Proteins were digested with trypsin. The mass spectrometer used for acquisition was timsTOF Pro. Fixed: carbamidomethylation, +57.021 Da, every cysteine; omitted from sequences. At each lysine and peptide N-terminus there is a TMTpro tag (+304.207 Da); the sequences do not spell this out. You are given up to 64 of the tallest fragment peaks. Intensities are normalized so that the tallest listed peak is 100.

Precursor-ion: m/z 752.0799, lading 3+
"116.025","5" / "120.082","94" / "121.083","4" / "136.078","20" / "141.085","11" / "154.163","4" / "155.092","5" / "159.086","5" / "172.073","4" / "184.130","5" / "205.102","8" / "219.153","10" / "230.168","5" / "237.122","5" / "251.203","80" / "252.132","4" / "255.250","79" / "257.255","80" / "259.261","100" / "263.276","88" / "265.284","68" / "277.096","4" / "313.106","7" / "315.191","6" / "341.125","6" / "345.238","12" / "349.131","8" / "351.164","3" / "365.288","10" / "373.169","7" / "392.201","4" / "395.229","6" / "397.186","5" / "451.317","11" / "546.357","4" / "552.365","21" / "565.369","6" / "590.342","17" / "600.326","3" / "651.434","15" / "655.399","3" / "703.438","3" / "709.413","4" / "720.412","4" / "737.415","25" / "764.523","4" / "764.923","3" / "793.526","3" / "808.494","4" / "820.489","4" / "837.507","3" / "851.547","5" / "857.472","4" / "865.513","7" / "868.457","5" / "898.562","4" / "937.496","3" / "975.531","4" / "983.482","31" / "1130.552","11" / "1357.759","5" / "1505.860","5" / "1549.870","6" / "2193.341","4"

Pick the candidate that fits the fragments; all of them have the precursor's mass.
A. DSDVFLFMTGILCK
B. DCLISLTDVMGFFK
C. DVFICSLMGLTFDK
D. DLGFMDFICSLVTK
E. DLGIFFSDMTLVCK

Answer: D (DLGFMDFICSLVTK). Matches (b and y ions) = 2 for A, 1 for B, 2 for C, 10 for D and 3 for E.

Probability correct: 0.99
Marked peaks: 120.08 = immonium F; 451.32 = y1; 552.37 = y2; 590.34 = b3; 651.43 = y3; 737.42 = b4; 764.52 = y4; 851.55 = y5; 868.46 = b5; 983.48 = b6; 1130.55 = b7